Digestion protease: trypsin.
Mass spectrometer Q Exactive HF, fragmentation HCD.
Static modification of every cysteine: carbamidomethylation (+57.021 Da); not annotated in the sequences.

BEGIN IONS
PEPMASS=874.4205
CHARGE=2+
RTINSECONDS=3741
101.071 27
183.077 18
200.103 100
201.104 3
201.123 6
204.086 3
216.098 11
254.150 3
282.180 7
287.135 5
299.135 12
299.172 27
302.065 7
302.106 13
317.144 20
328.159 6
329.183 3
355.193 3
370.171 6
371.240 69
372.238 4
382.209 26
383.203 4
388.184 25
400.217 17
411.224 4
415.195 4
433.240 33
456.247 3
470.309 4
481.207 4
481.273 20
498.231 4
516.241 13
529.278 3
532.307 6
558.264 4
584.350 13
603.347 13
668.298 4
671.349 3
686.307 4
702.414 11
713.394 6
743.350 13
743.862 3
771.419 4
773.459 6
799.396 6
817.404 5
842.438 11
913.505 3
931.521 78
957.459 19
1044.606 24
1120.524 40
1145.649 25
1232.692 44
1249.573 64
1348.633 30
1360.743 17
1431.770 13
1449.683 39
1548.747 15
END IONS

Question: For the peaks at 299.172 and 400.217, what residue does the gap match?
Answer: The two peaks differ by 101.045; this matches threonine (T), residue mass 101.048.

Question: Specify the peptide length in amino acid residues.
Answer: A total of 15 residues.

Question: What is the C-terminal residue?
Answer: Arginine, R.

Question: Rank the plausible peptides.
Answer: AQVTVEYDEENVPVR (prob. 90%)

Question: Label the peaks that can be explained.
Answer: 101.071: Q immonium, 183.077: b2-NH3, 200.103: b2, 201.104: b2 13C, 201.123: internal VT, 299.172: b3, 329.183: internal QVT, 371.240: y3, 382.209: b4-H2O, 400.217: b4, 470.309: y4, 481.273: b5-H2O, 584.350: y5, 713.394: y6, 842.438: y7, 957.459: y8, 1120.524: y9, 1249.573: y10, 1348.633: y11, 1449.683: y12, 1548.747: y13

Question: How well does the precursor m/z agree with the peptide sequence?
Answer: The m/z should be 874.4285 in theory, so the error is -9.1 ppm.

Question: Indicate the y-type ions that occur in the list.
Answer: y3, y4, y5, y6, y7, y8, y9, y10, y11, y12 and y13.